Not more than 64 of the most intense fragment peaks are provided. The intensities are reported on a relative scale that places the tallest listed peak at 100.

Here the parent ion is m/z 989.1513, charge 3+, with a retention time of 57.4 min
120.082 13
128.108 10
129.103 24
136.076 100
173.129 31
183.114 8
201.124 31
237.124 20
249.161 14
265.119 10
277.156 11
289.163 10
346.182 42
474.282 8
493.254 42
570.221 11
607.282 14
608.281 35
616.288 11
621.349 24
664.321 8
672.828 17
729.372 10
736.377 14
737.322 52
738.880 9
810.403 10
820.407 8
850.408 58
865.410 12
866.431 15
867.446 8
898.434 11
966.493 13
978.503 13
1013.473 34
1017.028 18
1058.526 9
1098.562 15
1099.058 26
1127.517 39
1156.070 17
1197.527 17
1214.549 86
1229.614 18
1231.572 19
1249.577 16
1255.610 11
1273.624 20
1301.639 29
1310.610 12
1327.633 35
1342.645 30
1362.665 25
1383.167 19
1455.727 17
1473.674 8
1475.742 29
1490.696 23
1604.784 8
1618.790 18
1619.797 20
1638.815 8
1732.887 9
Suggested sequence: KVTYGSFDYTSLLYLSNYLEDFGGGR - 0.99
Modified residues: none
Chemical formula: C137H197N31O43
Monoisotopic mass: 2964.4182 Da
Precursor mass error: +4.7 ppm
Intensity explained: 67%
Taxon: Homo sapiens
Neutral mass: 2964.432 Da
Stretches of unproven order: K1-D8, Y9-S11, G24-R26
Ion assignments: 289.163 y3; 346.182 y4; 493.254 y5; 608.281 y6; 737.322 y7; 850.408 y8; 1013.473 y9; 1127.517 y10; 1214.549 y11; 1327.633 y12; 664.321 y12++; 1490.696 y13; 898.434 b8; 1249.577 b11; 1362.665 b12; 1475.742 b13; 1638.815 b14; 1058.526 b18++; 1197.527 y11-NH3; 1473.674 y13-NH3; 1231.572 b11-H2O; 616.288 b11-H2O++; 672.828 b12-H2O++; 729.372 b13-H2O++; 867.446 b15-H2O++; 1301.639 b22-H2O++; 173.129 int VT-CO; 183.114 int VT-H2O; 201.124 int VT; 237.124 int TY-CO; 249.161 int LY-CO; 265.119 int TY; 277.156 int LY; 120.082 immonium F; 136.076 immonium Y

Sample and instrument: Species of origin: Homo sapiens. Precursor fragmentation: HCD.